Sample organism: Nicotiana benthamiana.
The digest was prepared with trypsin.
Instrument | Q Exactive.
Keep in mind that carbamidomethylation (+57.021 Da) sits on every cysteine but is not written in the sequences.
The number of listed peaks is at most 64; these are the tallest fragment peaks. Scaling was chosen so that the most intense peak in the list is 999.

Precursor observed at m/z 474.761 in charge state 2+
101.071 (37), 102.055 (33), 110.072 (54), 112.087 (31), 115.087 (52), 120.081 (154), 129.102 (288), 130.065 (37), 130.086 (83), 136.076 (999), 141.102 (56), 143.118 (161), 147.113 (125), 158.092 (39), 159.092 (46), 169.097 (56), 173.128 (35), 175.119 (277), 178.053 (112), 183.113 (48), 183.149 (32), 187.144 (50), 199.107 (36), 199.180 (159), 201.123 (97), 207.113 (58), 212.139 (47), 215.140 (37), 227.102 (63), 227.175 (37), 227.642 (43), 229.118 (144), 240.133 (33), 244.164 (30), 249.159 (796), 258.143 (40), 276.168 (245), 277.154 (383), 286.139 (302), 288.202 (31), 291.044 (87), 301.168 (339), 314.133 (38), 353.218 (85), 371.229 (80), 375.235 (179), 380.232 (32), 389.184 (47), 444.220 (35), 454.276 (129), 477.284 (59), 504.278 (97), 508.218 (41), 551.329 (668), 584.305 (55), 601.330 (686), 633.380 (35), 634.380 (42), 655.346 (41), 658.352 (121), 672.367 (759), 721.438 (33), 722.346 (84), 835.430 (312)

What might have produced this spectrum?
1. IYAPESLR: confident

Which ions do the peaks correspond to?
102.055 is immonium E | 112.087 is immonium R-NH3 | 136.076 is immonium Y | 141.102 is int. AP-CO | 158.092 is y1-NH3 | 169.097 is int. AP | 173.128 is int. SL-CO | 175.119 is y1 | 183.113 is int. SL-H2O | 199.107 is int. PE-CO | 201.123 is int. SL | 227.102 is int. PE | 249.159 is a2 | 277.154 is b2 | 288.202 is y2 | 301.168 is y5^2+ | 314.133 is int. PES | 375.235 is y3 | 504.278 is y4 | 584.305 is y5-NH3 | 601.330 is y5 | 655.346 is y6-NH3 | 672.367 is y6 | 835.430 is y7

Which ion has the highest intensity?
The peak at m/z 136.076 is assigned to immonium Y, which represents the immonium ion of tyrosine.

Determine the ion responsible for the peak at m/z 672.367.
That's y6 at m/z 672.367, in other words the last 6 residues (APESLR), charge 1+.